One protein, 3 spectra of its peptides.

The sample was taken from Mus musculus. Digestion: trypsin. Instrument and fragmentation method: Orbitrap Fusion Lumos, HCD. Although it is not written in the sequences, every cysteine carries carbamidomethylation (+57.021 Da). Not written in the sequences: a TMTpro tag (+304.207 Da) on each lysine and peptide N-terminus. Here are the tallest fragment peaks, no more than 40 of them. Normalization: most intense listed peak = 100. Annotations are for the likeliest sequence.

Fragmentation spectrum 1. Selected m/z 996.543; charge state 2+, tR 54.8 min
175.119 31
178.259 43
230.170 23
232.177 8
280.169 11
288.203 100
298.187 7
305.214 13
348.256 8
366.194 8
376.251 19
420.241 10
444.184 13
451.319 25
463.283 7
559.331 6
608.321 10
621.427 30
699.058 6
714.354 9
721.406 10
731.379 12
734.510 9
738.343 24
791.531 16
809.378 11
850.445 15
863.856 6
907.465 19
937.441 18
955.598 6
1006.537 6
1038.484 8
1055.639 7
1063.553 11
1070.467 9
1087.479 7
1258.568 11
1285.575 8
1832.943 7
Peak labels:
  305.214 tag ion
  348.256 a1
  376.251 b1
  451.319 y1
  463.283 b2
  621.427 y3
  734.510 y4
  738.343 b4
  791.531 y5
  809.378 b5
  937.441 b6
  1038.484 b7
  1055.639 y7
  1258.568 b9
Likeliest peptide: ASCDAQTYGIGLK, very high
Further peaks fit a co-eluting peptide: DSTIEGVGISGEFCENSGDGDRDIR, 3+, precursor 997.13. Ions: y1 175.119, y2 288.203, y4 559.331, b3 608.321, b4 721.406, y6 731.379, b5 850.445, b6 907.465, b7 1006.537, b8 1063.553

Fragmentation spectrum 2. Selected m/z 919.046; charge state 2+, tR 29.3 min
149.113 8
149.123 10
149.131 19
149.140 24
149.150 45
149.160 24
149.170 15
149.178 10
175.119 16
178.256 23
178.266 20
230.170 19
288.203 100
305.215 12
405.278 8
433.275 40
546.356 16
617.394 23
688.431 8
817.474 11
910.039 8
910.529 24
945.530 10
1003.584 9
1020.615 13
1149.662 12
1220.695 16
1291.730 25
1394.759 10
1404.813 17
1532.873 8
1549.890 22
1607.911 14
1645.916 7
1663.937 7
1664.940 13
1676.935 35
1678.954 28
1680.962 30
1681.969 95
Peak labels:
  175.119 y1
  288.203 y2
  305.215 tag ion
  405.278 a1
  433.275 b1
  546.356 b2
  617.394 b3
  688.431 b4
  817.474 b5
  910.039 precursor-H2O(2+)
  910.529 precursor-NH3(2+)
  945.530 b6
  1003.584 y6-NH3
  1020.615 y6
  1149.662 y7
  1220.695 y8
  1291.730 y9
  1404.813 y10
  1549.890 b9
Likeliest peptide: QLAAEQGKDIR, very high

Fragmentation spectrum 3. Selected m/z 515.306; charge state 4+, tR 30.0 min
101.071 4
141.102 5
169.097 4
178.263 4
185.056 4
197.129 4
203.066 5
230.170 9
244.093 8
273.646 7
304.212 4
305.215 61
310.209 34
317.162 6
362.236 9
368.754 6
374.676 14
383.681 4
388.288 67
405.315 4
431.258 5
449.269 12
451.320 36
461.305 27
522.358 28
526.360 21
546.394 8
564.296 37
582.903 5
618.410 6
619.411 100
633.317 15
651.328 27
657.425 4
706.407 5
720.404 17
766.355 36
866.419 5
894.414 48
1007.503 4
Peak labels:
  101.071 Q immonium
  141.102 internal-PA-CO
  169.097 internal-PA
  185.056 internal-SD-H2O
  203.066 internal-SD
  244.093 internal-DQ
  305.215 tag ion
  310.209 y3(2+)
  362.236 b1
  431.258 b2-H2O
  449.269 b2
  451.320 y1
  522.358 y2
  526.360 y4(2+)
  546.394 internal-LK
  564.296 b3
  582.903 y5(2+)
  619.411 y3
  633.317 b4-H2O
  651.328 b4
  720.404 b8(2+)
  766.355 b5
  866.419 a6
  894.414 b6
  1007.503 b7
Likeliest peptide: GSDSDQLKPAK, very high

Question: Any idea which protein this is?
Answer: Electron transfer flavoprotein-ubiquinone oxidoreductase, mitochondrial (Etfdh, Q921G7).

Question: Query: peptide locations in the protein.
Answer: QLAAEQGKDIR (88-98), ASCDAQTYGIGLK (263-275), GSDSDQLKPAK (489-499).

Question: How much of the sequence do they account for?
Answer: 35 of 616 residues (6%).